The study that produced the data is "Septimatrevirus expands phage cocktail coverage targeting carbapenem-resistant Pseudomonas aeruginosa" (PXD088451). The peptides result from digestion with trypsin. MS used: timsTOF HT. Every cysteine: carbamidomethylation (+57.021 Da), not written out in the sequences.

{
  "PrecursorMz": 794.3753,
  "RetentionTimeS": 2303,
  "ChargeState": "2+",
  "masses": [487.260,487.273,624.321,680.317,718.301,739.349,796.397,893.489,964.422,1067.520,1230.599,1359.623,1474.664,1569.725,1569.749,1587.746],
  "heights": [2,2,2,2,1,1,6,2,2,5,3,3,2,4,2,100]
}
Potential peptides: {"LN[Deamidated]EYGGTIDHPGGTR": 0.98}
PTMs: deamidation on N2
Calculated mass: 1586.7325 Da
Share of listed intensity explained: 89%
Bonds covered: 7 of 14
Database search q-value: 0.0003
Source protein: Phage protein (A0A6M4B773)
Position in protein: 53-67
Interpreted peaks: y5 487.260 | y6 624.321 | y13++ 680.317 | b7-H2O 718.301 | y7 739.349 | b9 964.422 | y11 1067.520 | y12 1230.599 | y13 1359.623 | y14 1474.664 | prec 1587.746